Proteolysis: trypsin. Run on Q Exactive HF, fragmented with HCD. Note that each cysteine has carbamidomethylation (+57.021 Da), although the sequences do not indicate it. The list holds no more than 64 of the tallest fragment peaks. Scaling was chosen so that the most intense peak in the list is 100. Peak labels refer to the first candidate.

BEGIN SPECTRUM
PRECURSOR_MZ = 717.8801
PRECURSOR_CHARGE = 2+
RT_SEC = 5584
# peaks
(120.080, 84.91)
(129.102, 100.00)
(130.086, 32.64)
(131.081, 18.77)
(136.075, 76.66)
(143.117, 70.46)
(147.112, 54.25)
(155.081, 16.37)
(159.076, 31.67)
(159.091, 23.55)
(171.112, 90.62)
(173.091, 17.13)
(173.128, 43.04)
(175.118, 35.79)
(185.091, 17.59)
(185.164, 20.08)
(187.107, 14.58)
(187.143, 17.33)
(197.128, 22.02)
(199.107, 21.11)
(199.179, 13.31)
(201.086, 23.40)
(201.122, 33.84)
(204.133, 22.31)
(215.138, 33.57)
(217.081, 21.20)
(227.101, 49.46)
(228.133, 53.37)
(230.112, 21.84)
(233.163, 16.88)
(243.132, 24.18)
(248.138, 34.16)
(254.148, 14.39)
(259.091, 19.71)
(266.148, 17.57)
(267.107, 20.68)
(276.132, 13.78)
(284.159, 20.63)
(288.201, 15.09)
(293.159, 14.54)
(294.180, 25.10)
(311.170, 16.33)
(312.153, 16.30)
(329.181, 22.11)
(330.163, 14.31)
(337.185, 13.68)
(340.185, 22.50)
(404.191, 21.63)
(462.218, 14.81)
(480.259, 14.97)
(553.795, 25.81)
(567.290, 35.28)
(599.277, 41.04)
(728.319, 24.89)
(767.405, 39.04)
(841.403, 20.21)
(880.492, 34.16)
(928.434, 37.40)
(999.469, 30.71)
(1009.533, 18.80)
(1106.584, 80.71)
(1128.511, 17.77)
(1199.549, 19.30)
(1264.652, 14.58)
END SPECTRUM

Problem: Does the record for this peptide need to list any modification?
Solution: Negative.

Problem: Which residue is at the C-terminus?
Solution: Lysine (K)

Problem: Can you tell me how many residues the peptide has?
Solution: 13 residues long.

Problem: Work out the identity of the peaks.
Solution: 147.112 is y1; 294.180 is y2; 480.259 is y3; 567.290 is y4; 767.405 is y6; 880.492 is y7; 1009.533 is y8; 1106.584 is y9; 553.795 is y9²⁺; 1264.652 is y11; 171.112 is b2; 228.133 is b3; 329.181 is b4; 129.102 is y1-H2O; 130.086 is y1-NH3; 311.170 is b4-H2O; 143.117 is a2; 230.112 is int(AGT); 340.185 is int(PEI); 120.080 is imm(F); 159.091 is imm(W)

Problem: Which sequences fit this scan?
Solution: VAGTPEITVSWFK, probability 99%

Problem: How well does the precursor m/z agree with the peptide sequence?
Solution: Expected m/z 717.8850; deviation -6.8 ppm.

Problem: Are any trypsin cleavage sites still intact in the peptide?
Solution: No.

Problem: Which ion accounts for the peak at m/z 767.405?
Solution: m/z: 767.405 | Ion: y6 | Description: the last 6 residues (TVSWFK), charge 1+